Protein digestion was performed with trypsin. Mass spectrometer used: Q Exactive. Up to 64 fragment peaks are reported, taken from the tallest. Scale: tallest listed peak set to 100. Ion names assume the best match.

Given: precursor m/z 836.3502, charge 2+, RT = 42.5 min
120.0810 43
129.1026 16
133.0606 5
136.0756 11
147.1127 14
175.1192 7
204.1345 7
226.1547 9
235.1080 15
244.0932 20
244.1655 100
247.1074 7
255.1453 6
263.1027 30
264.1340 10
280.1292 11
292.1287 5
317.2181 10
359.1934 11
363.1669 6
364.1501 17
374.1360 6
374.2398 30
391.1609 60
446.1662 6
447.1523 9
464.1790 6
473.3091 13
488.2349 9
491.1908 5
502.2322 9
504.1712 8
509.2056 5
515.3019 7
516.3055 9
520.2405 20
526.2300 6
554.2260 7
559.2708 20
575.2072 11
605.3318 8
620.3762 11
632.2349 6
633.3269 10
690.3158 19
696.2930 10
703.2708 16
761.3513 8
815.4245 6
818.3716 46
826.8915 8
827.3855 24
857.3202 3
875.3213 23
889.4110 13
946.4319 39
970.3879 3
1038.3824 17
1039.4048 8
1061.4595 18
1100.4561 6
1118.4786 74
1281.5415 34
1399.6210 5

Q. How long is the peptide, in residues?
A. Number of residues: 16.

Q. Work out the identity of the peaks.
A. imm(F) = 120.0810, y1-18 = 129.1026, imm(Y) = 136.0756, y1 = 147.1127, y2-18 = 226.1547, a2 = 235.1080, int(DQ) = 244.0932, y2 = 244.1655, b2 = 263.1027, int(QY-28) = 264.1340, int(QY) = 292.1287, y3 = 359.1934, a3 = 363.1669, b3-17 = 374.1360, b3 = 391.1609, int(MAED) = 447.1523, int(DQYG) = 464.1790, y4 = 488.2349, a4 = 526.2300, b4 = 554.2260, y5 = 559.2708, y6 = 690.3158, y14-18^2+ = 696.2930, y7 = 761.3513, y8 = 818.3716, y9 = 889.4110, y10 = 946.4319, y11 = 1061.4595, y12 = 1118.4786, y13 = 1281.5415

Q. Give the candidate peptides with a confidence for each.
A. FDQYGDGAGAMAEDPK [0.99]